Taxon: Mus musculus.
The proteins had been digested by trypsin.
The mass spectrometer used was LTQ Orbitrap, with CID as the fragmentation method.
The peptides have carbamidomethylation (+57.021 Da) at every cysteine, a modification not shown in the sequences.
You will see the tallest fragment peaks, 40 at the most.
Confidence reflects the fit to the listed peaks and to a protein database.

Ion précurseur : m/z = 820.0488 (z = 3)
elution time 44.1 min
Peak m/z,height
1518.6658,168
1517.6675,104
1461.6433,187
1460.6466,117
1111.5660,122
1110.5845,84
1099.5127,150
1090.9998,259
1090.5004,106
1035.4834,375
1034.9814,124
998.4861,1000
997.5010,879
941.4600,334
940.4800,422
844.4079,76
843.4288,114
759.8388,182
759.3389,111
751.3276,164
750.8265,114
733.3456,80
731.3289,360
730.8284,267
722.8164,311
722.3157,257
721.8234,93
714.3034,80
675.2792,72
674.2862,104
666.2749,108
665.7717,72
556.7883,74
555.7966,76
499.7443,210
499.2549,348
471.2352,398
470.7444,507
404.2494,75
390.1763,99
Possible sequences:
- NFQNGKDQNDWIGPPNNN[Deamidated]GVTK 70%
- NFQNGKDQNDWIGPPNN[Deamidated]NGVTK 10%
- NFQNGKDQNDWIGPPN[Deamidated]NNGVTK 10%
The fragments leave the site open.
Peak annotations under the best match:
| m/z | ion |
|---|---|
| 404.2494 | y4 |
| 844.4079 | y8 |
| 941.4600 | y9 |
| 471.2352 | y9^2+ |
| 998.4861 | y10 |
| 499.7443 | y10^2+ |
| 1111.5660 | y11 |
| 1034.9814 | y19^2+ |
| 390.1763 | b3 |
| 674.2862 | b11^2+ |
| 1460.6466 | b12 |
| 730.8284 | b12^2+ |
| 1517.6675 | b13 |
| 759.3389 | b13^2+ |
| 1090.5004 | y20-NH3^2+ |
| 665.7717 | b11-NH3^2+ |
| 721.8234 | b12-H2O^2+ |
| 722.3157 | b12-NH3^2+ |
| 750.8265 | b13-NH3^2+ |
| 666.2749 | b11-NH3^2+ 13C |
| 722.8164 | b12-NH3^2+ 13C |
| 731.3289 | b12^2+ 13C |
| 751.3276 | b13-NH3^2+ 13C |
| 759.8388 | b13^2+ 13C |
| 1090.9998 | y20-NH3^2+ 13C |
| 1461.6433 | b12 13C |
| 1518.6658 | b13 13C |